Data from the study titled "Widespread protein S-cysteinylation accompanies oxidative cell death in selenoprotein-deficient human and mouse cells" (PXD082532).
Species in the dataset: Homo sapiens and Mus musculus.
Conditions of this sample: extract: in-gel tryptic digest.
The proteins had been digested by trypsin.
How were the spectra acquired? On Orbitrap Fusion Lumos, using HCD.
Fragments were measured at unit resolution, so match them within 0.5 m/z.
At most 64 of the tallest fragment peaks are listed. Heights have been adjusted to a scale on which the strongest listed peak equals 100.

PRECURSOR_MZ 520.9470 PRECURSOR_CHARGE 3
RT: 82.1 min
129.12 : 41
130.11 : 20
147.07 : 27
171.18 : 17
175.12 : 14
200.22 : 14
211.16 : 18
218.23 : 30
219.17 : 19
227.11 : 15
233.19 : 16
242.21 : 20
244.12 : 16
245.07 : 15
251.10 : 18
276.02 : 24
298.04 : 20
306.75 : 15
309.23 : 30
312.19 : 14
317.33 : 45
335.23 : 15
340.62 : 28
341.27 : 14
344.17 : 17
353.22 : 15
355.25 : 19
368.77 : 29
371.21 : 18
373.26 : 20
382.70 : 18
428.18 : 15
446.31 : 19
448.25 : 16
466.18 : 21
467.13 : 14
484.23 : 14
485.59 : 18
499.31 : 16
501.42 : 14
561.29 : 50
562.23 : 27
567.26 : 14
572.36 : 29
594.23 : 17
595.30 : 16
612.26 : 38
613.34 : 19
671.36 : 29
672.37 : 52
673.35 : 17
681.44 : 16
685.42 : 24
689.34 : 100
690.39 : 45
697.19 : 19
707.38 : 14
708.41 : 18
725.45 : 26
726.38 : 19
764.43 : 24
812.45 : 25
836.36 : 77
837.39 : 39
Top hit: not identified